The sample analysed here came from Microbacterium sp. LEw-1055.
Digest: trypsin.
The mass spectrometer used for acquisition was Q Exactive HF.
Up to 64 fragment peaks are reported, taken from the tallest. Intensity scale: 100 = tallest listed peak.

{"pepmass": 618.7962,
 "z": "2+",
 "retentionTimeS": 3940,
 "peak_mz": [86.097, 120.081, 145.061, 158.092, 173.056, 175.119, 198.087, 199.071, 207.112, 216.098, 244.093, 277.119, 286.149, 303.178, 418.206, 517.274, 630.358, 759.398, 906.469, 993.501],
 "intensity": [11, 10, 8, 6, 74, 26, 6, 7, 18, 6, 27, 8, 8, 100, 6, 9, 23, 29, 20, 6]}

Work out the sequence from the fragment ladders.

Neutral mass 1235.578 Da (precursor m/z 618.7962, 2+).

With water plus a proton (19.018) as the starting point, the y ladder from the C-terminus reads:
y1 175.119: +156.101 = R
y2 303.178: +128.059 = Q
y3 418.206: +115.028 = D
y4 517.274: +99.068 = V
y5 630.358: +113.084 = L/I
y6 759.398: +129.040 = E
y7 906.469: +147.071 = F
y8 993.501: +87.032 = S
Spacing between the final y ion and MH+: 243.08 = possibly D + Q, or E + N, or G + W (order not shown)

b ions read from the N-terminal end; the starting point is a proton (1.007):
b2 173.056: +172.049 = possibly D + G (order not shown)
b3 244.093: +71.037 = A

Putting the steps together: (172.049 Da)ASFELVDQR. This is not a full sequence. Leu and Ile weigh the same, so both are written L.

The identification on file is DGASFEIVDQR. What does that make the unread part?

- DG: calculated 172.048, observed 172.049
Its calculated mass is 1235.578 Da, and the precursor gives 1235.578.

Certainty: near certain, 99%
Annotated peaks:
86.097  imm L/I
120.081  imm F
145.061  a2
158.092  y1-17
173.056  b2
175.119  y1
216.098  a3
244.093  b3
277.119  internal-FE
286.149  y2-17
303.178  y2
418.206  y3
517.274  y4
630.358  y5
759.398  y6
906.469  y7
993.501  y8